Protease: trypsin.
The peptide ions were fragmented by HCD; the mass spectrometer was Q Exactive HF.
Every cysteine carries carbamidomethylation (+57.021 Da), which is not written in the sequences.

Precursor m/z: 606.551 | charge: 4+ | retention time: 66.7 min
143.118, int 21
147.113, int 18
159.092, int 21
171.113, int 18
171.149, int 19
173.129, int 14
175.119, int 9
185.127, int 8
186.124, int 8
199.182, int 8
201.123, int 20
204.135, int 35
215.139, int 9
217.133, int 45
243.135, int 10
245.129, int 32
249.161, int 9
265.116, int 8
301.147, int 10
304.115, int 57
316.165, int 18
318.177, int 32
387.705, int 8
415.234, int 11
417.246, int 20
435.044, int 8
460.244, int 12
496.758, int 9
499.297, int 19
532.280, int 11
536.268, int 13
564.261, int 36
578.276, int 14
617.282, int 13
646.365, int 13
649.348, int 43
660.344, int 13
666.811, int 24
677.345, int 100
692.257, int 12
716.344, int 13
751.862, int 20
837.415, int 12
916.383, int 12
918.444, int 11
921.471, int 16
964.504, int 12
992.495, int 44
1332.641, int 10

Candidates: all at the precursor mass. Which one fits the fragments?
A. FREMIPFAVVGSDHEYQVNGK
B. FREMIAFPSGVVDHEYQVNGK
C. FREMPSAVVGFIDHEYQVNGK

Pick A, FREMIPFAVVGSDHEYQVNGK.

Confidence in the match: 0.99
Identified fragments:
  143.118 int(AV-CO)
  147.113 y1
  171.113 int(AV)
  186.124 y2-H2O
  204.135 y2
  217.133 int(PF-CO)
  245.129 int(PF)
  301.147 y3-NH3
  316.165 int(PFA)
  318.177 y3
  387.705 b6++
  415.234 int(PFAV)
  417.246 y4
  496.758 b8++
  536.268 a4
  564.261 b4
  617.282 y11++
  649.348 a5
  666.811 y12++
  677.345 b5
  716.344 y13++
  751.862 y14++
  837.415 y7
  921.471 b7
  964.504 a8
  992.495 b8
  1332.641 y12